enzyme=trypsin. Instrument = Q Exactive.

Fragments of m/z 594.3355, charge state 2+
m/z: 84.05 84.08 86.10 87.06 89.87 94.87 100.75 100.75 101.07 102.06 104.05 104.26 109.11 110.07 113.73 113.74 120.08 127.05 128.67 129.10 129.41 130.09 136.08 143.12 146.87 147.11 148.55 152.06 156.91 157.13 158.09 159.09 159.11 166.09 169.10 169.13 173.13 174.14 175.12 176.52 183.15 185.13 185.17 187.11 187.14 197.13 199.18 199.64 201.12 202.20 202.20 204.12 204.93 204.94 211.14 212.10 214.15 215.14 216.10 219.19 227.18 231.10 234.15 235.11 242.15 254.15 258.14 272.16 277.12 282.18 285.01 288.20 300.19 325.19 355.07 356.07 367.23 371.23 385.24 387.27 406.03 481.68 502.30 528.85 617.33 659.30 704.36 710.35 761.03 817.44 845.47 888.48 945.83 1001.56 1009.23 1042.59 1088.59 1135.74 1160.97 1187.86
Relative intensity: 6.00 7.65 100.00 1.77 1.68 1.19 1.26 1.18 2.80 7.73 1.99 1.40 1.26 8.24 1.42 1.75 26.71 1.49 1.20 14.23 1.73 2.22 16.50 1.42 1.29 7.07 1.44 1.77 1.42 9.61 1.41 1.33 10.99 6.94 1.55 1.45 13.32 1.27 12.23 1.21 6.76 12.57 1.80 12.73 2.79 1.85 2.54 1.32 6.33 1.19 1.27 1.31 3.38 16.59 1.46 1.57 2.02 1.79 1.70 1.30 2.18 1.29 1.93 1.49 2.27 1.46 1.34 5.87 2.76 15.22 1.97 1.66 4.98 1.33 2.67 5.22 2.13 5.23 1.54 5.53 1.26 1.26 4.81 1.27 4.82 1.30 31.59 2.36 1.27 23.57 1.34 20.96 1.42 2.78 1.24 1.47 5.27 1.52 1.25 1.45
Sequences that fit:
* VSLALSDDVLR [99%]
Formula: C51H90N14O18
Calculated monoisotopic mass: 1186.6558 Da
Mass error: +0.6 ppm
Intensity explained: 57%
Neutral mass: 1186.656 Da
Annotated peaks:
86.10 L/I immonium
157.13 int LA-CO
158.09 y1-NH3
159.11 a2
169.10 b2-H2O
173.13 int SL-CO
175.12 y1
185.13 int LA
187.11 b2
201.12 int SL
254.15 int SLA-H2O
272.16 int SLA
282.18 b3-H2O
288.20 y2
300.19 b3
371.23 b4
385.24 int SLAL
387.27 y3
502.30 y4
617.33 y5
704.36 y6
817.44 y7
888.48 y8
1001.56 y9
1088.59 y10